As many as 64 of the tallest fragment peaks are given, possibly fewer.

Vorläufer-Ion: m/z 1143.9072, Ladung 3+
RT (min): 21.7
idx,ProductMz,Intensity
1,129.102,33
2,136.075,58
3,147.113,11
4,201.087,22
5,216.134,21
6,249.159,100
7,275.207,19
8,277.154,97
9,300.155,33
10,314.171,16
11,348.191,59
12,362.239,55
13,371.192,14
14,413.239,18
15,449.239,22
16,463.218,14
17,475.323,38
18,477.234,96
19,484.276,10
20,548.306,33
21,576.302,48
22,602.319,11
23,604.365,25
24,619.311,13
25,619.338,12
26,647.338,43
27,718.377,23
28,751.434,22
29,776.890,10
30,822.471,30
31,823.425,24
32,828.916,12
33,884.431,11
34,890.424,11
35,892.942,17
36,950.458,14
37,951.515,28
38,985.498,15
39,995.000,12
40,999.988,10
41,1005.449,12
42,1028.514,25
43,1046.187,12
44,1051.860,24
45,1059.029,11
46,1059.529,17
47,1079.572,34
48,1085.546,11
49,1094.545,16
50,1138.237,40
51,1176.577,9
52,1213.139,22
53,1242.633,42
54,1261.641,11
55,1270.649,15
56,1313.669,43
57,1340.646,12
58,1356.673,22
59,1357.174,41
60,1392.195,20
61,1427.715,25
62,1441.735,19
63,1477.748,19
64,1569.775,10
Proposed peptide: YLAEVAAGDDKKGIVDQSQQAYQEAFEISKK
Estimated confidence: 99%
Competing matches: n/a
PTMs: none
Chemical formula: C151H237N39O52
Precursor mass error: -3.0 ppm
Matched intensity: 91%
Bond coverage: 26 of 30
Protein match: 14-3-3 protein zeta/delta (YWHAZ, P63104)
Location: 128-158
Protein's organism: Homo sapiens
What each peak is: 249.16 is a2, 277.15 is b2, 477.23 is b4, 348.19 is b3, 136.08 is imm(Y), 362.24 is y3, 576.30 is b5, 647.34 is b6, 1313.67 is y11, 1242.63 is y10, 1357.17 is y24^2 M+1, 1138.24 is precursor-NH3^3, 475.32 is y4, 1079.57 is y9, 129.10 is y1-H2O, 548.31 is a5, 300.16 is int. AEV, 822.47 is y7, 951.52 is y8, 604.37 is y5, 1427.72 is y26^2, 823.43 is b16^2, 1051.86 is y29^3, 718.38 is b7, 449.24 is a4, 751.43 is y6, 201.09 is int. AE, 1356.67 is y24^2, 1213.14 is y21^2, 216.13 is int. SK, 1392.20 is y25^2, 1441.74 is y12, 275.21 is y2, 413.24 is int. LAEV, 892.94 is y15^2, 1059.53 is b20^2 M+1, 314.17 is int. LAE, 1094.55 is b21^2, 1270.65 is y22^2, 950.46 is y16^2, 371.19 is int. AEVA, 995.00 is b19^2, 828.92 is y14^2, 1005.45 is b10, 884.43 is y15-NH3^2, 1085.55 is b21-H2O^2, 890.42 is b9, 147.11 is y1, 1059.03 is b20^2, 1261.64 is b12, 999.99 is y17^2, 1569.78 is y13, 776.89 is y13-NH3^2

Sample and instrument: The sample was taken from Homo sapiens. Sample conditions: clinical group: histologically normal; time: fetal; material: ovary; extract: basic reversed-phase peptide fractionation; method: basic reversed-phase fractionation, LTQ Orbitrap Velos; fraction: 11. The enzyme used for digestion was trypsin. Peptides were fragmented with HCD.